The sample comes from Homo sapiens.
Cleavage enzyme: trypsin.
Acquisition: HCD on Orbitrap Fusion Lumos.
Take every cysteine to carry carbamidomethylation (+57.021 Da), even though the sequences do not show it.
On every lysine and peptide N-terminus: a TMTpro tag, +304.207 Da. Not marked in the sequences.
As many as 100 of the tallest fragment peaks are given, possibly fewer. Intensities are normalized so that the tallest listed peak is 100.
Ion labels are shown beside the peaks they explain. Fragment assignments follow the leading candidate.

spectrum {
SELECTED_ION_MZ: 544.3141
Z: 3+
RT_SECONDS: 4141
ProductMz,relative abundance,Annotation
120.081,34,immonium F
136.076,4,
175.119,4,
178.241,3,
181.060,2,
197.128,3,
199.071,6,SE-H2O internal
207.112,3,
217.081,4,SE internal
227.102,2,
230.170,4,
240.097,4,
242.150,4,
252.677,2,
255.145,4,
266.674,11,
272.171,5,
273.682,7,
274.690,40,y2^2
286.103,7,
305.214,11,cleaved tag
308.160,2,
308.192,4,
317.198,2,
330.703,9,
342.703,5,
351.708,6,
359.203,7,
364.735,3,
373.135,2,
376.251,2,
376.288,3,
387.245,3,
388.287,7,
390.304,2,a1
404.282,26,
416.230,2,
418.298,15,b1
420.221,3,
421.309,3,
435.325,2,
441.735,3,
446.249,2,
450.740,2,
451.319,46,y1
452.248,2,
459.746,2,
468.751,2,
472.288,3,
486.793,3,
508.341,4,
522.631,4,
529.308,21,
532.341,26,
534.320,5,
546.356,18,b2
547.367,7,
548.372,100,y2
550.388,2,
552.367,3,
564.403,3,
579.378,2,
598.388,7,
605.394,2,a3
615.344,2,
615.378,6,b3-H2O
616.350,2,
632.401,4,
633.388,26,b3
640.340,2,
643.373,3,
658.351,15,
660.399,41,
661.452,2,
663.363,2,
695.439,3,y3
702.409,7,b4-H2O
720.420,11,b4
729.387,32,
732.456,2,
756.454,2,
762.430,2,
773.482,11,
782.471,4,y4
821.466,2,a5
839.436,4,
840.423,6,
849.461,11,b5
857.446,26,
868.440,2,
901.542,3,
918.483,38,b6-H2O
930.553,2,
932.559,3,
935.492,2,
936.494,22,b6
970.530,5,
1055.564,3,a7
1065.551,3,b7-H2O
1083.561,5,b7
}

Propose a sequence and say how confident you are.
IQSSESFPK, probability 99%

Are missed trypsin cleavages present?
Missed sites: 0.

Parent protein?
Triple functional domain protein (TRIO, O75962), residues 286 to 294.

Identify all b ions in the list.
b1, b2, b3, b4, b5, b6 and b7.